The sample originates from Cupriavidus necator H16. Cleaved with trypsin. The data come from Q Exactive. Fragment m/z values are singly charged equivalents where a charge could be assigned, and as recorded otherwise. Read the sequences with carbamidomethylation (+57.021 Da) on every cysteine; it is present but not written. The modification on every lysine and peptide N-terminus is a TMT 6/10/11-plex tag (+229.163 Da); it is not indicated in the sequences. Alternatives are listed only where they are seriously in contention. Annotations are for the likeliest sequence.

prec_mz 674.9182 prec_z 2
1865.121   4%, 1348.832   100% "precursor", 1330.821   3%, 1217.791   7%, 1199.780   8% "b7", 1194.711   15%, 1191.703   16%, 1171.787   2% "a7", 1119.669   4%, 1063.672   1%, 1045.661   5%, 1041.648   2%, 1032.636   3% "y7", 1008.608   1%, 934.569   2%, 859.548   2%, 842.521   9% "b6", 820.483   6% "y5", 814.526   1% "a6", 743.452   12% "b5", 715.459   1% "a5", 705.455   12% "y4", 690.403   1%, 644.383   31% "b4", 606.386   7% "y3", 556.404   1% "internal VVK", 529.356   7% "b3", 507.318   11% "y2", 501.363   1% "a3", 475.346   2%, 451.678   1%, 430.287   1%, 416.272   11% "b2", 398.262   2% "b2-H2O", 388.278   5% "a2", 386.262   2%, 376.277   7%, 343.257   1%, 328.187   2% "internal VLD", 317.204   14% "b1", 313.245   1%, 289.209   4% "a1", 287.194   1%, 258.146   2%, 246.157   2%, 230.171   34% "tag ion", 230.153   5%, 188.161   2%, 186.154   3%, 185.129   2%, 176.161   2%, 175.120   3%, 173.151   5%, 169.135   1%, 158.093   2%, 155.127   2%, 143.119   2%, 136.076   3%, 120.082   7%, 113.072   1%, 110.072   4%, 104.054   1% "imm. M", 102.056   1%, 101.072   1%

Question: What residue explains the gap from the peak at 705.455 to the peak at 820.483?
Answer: Subtraction gives 115.028, which matches the residue mass of aspartate (D) (115.027).

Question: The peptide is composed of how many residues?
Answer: The peptide has 8 residues.

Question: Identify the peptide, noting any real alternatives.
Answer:
- SVLDVVKM (99%)

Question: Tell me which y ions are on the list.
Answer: y2, y3, y4, y5 and y7.

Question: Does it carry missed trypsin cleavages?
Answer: The number of missed sites is 1: after K7.

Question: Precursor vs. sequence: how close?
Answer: The computed m/z is 674.9174; the error is therefore +1.3 ppm.